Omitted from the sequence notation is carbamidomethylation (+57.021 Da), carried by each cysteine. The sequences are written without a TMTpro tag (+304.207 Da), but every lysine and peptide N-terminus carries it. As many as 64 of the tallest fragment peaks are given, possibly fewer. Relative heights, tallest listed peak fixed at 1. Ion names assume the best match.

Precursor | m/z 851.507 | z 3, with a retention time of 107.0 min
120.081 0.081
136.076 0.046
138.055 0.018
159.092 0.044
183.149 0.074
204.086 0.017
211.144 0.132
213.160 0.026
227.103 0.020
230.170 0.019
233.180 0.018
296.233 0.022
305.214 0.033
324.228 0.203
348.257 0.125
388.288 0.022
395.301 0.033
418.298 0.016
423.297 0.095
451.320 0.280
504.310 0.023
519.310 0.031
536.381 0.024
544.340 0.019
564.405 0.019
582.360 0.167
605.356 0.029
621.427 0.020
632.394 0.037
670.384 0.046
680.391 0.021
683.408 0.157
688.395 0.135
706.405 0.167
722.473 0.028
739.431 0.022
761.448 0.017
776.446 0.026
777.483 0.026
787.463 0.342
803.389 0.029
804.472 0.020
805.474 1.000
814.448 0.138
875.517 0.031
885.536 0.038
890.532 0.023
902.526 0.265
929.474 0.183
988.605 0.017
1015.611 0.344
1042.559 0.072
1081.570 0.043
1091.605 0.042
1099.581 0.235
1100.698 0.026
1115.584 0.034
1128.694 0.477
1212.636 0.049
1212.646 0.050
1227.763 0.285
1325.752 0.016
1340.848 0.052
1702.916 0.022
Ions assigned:
m/z 451.320: y1 +K
m/z 582.360: y2 +M
m/z 683.408: y3 +T
m/z 814.448: y4 +M
m/z 929.474: y5 +D
m/z 1042.559: y6 +I
m/z 1099.581: y7 +G
m/z 1325.752: y9 +LL
m/z 504.310: b3 +AGA
m/z 605.356: b4 +T
m/z 706.405: b5 +T
m/z 805.474: b6 +V
m/z 902.526: b7 +P
m/z 1015.611: b8 +L
m/z 1128.694: b9 +L
m/z 1227.763: b10 +V
m/z 1340.848: b11 +L
m/z 1081.570: y7-H2O
m/z 688.395: b5-H2O
m/z 787.463: b6-H2O
m/z 348.257: a1
m/z 777.483: a6
m/z 1100.698: a9
m/z 183.149: PL-CO internal
m/z 211.144: PL internal
m/z 213.160: LV internal
m/z 324.228: PLL internal
m/z 423.297: VPLL internal
m/z 536.381: PLLVL internal
m/z 305.214: cleaved tag
Sequence: AGATTVPLLVLLGIDMTMK (99%)
PTMs: only the fixed ones
Matched intensity: 84%
Bonds covered: 16 of 18
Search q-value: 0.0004
Observed mass: 2551.499 Da
Residues whose order the peaks leave open: A1-A3

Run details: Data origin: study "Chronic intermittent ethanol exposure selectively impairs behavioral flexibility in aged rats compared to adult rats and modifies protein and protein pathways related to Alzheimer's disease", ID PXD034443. Taxon: Rattus norvegicus. Sample conditions: material: hippocampus; time: aged (70 weeks old at start); tmt mix: ethanol gavage and water gavage rats; fraction: 6. The sample was digested using trypsin. Source instrument: Q Exactive HF.